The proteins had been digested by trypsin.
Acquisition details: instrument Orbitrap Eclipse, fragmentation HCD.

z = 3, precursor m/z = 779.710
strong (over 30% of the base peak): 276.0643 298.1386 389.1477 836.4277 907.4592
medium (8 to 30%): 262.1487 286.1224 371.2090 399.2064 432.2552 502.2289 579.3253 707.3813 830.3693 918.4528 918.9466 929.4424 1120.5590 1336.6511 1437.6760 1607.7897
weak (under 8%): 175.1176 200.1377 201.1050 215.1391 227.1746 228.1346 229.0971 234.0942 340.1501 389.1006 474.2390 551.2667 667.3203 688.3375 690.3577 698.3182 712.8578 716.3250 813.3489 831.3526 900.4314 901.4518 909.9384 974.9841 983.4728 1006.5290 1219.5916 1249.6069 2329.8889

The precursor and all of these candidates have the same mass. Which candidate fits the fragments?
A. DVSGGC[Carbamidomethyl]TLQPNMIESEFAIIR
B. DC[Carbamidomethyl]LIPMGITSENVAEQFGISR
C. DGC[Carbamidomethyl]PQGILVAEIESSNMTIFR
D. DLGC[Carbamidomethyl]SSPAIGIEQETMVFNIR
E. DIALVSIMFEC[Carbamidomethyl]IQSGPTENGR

The answer is DC[Carbamidomethyl]LIPMGITSENVAEQFGISR, option B. Counting the matched b and y ions gives 1 for A, 19 for B, 1 for C, 2 for D and 3 for E.

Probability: 0.99
Peak annotations:
389.1477 b3
907.4592 y8
276.0643 b2
836.4277 y7
918.9466 y17^2+ iso1
432.2552 y4
502.2289 b4
1437.6760 y13
918.4528 y17^2+
707.3813 y6
1120.5590 y10
579.3253 y5
262.1487 y2
286.1224 internal PMG
399.2064 internal IPMG
1336.6511 y12
1607.7897 y15
1006.5290 y9
909.9384 y17-NH3^2+
474.2390 a4
175.1176 y1
1249.6069 y11
690.3577 y6-NH3
974.9841 y18^2+
900.4314 b8
983.4728 b9-H2O
227.1746 internal LI
215.1391 internal IT